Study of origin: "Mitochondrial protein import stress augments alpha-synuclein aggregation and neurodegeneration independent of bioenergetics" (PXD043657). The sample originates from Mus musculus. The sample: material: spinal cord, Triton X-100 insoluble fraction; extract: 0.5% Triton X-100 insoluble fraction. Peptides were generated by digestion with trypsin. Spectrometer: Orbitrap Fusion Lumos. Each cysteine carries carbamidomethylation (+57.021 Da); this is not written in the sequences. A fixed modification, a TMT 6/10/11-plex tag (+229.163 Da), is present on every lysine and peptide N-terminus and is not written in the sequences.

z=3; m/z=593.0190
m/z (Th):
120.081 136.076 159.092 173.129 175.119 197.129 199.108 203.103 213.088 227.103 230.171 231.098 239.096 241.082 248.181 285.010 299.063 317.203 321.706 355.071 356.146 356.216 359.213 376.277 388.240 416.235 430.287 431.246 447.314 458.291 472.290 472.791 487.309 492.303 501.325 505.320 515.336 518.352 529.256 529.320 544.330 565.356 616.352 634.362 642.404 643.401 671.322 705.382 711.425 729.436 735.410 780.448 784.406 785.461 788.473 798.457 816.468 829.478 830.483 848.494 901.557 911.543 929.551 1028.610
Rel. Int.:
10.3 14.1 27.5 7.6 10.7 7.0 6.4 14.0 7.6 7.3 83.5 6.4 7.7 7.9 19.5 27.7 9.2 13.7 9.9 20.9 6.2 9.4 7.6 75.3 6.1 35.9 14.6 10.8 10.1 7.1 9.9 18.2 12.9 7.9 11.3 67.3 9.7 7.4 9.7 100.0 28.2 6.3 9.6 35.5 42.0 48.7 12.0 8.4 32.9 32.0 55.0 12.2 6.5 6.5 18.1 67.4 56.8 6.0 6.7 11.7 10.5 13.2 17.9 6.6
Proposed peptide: GELLSSLLTEEK
Confidence: 99%
Close rivals: n/a
Intensity explained: 65% | Cleavages seen: 10 of 11 | Organism: Mus musculus | Precursor neutral mass: 1776.035 Da | Residues whose order the peaks leave open: G1-E2
Interpreted peaks:
internal-TE-CO 203.103
internal-TE-H2O 213.088
whole tag 230.171
internal-TE 231.098
internal-ELL 356.216
y1 376.277
a2 388.240
b2 416.235
y6-H2O(2+) 472.290
y2-H2O 487.309
a3 501.325
y2 505.320
b3 529.320
y3-H2O 616.352
y3 634.362
b4 642.404
b5-H2O 711.425
b5 729.436
y4 735.410
a6 788.473
b6-H2O 798.457
b6 816.468
y5-H2O 830.483
y5 848.494
a7 901.557
b7-H2O 911.543
b7 929.551